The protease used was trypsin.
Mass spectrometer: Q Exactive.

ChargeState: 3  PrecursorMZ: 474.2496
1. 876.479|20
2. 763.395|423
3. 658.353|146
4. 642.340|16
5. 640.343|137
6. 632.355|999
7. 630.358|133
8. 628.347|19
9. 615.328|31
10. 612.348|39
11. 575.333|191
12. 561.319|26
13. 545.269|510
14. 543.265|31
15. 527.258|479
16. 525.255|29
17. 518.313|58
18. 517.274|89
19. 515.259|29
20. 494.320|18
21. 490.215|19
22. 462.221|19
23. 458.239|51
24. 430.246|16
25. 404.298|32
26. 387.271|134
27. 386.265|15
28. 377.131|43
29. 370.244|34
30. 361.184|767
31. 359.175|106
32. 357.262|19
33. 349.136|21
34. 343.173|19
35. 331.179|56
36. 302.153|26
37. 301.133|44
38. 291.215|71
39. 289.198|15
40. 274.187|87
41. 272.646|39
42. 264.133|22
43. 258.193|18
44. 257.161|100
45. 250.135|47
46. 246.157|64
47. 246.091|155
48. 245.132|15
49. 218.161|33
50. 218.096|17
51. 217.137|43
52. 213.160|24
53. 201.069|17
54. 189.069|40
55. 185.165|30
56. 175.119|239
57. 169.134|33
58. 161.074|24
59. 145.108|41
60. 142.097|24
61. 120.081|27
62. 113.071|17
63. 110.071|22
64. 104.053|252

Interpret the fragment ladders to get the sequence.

For precursor m/z 474.2496 and charge 3+: neutral mass 1419.727 Da.

Reading from the C-terminal end, the y series starts at water plus a proton (19.018):
y1 175.119: +156.101 = R
y2 274.187: +99.068 = V
y3 387.271: +113.084 = L/I
y4 518.313: +131.042 = M
y5 575.333: +57.020 = G
y6 632.355: +57.022 = G
y7 763.395: +131.040 = M
y8 876.479: +113.084 = L/I
Gap from the last y ion to MH+: 544.26 = a gap, left open

b series, read from the N-terminus, beginning at a proton (1.007):
b1 246.157: +245.150 = T with the terminal +144.10
b2 361.184: +115.027 = D
b3 458.239: +97.055 = P
b4 545.269: +87.030 = S
b5 658.353: +113.084 = L/I

Record: peptide (+144.10)-TDPSIMGGMIVR, matched; mass 1419.734 Da, calculated. The steps do not tell L from I, so the letters chosen there are not shown by the ladders.

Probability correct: 0.99
Peak assignments: imm. M at 104.053, tag ion at 145.108, int(MG-CO) at 161.074, y_1 at 175.119, int(IV-CO) at 185.165, int(MG) at 189.069, int(IV) at 213.160, int(IM-CO) at 217.137, a_1 at 218.161, int(IM) at 245.132, int(MGG) at 246.091, b_1 at 246.157, y_2-NH3 at 257.161, y_2 at 274.187, int(IMG) at 302.153, b_2-H2O at 343.173, int(IMGG) at 359.175, b_2 at 361.184, y_3-NH3 at 370.244, int(MGGM) at 377.131, y_3 at 387.271, a_3 at 430.246, b_3 at 458.239, a_4 at 517.274, y_4 at 518.313, b_4-H2O at 527.258, b_4 at 545.269, y_5 at 575.333, y_6-NH3 at 615.328, a_5 at 630.358, y_6 at 632.355, b_5-H2O at 640.343, b_5 at 658.353, y_7 at 763.395, y_8 at 876.479